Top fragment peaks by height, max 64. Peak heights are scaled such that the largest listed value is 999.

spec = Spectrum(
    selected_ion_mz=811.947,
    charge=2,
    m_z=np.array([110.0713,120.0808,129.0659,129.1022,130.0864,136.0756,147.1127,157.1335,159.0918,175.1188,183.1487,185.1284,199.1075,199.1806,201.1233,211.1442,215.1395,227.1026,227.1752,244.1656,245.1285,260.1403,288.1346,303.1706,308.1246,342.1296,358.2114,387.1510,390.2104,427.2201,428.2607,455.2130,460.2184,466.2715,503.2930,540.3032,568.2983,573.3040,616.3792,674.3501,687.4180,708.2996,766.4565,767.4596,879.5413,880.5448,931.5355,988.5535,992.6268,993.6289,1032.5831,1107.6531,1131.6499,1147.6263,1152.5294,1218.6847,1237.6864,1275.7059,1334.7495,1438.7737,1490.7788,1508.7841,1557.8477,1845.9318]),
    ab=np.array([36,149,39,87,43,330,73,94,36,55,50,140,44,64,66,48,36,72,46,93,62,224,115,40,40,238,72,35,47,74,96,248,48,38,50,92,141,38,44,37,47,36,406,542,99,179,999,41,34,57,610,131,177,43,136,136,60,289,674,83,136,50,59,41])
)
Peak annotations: 175.1188 (y1), 390.2104 (y3), 503.2930 (y4), 616.3792 (y5), 687.4180 (y6), 931.5355 (y8), 466.2715 (y8++), 1032.5831 (y9), 1131.6499 (y10), 1218.6847 (y11), 1275.7059 (y12), 1438.7737 (y13), 185.1284 (b2), 573.3040 (b6-H2O), 674.3501 (b7-H2O), 157.1335 (a2), 199.1075 (internal TP), 199.1806 (internal LL-CO), 201.1233 (internal VT), 227.1752 (internal LL), 245.1285 (internal PF), 308.1246 (internal YGS), 120.0808 (immonium F), 136.0756 (immonium Y)
Interpretation: IAYGSVTPFALLQSR, 99%
PTMs: none; Theoretical neutral mass: 1621.8828 Da; Bonds covered: 11 of 14; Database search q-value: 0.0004; Neutral mass: 1621.879 Da; Stretches of unproven order: I1-A2, P8-F9, Q13-S14

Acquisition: Sample origin: Nicotiana benthamiana. Experimental condition: material: leaf nuclear fractions and isolated Cajal bodies; extract: fluorescence-activated sorted nuclei and particles, crosslink reversed; method: label-free, Orbitrap Exploris 480, top20 HCD; pooled peak list. The peptides come from proteins digested with trypsin. Charge deconvolution was applied to those fragments whose charge was readable.